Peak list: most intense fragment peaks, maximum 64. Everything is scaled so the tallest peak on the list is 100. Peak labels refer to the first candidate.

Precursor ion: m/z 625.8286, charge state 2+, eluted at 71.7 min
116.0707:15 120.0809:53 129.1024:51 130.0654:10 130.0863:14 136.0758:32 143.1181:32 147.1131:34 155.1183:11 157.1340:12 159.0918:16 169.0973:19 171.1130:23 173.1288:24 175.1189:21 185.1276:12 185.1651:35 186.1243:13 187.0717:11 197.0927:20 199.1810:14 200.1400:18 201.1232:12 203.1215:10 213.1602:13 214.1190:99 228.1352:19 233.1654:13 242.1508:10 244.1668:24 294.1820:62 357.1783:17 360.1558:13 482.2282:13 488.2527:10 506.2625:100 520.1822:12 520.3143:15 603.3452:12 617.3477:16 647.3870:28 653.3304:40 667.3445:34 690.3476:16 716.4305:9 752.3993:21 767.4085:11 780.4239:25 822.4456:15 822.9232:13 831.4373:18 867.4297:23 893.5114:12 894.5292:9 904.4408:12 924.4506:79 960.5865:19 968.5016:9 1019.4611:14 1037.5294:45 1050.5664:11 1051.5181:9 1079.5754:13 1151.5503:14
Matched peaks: 147.1131: y1 +K | 294.1820: y2 +F | 506.2625: y4 +PD | 653.3304: y5 +F | 752.3993: y6 +V | 867.4297: y7 +D | 924.4506: y8 +G | 1037.5294: y9 +L | 214.1190: b2 +VN | 129.1024: y1-H2O | 130.0863: y1-NH3 | 488.2527: y4-H2O | 197.0927: b2-NH3 | 482.2282: b5-NH3 | 186.1243: a2 | 143.1181: internal LG-CO | 171.1130: internal LG | 200.1400: internal NL-CO | 228.1352: internal NL | 360.1558: internal FPD | 120.0809: F immonium
Ranked matches:
1) VNLGDVFPDFK, probability 0.99
Molecular formula: C59H87N13O17 | Precursor error: +6.7 ppm

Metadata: Proteins were subjected to digestion with trypsin. Acquisition was done on Orbitrap Fusion Lumos.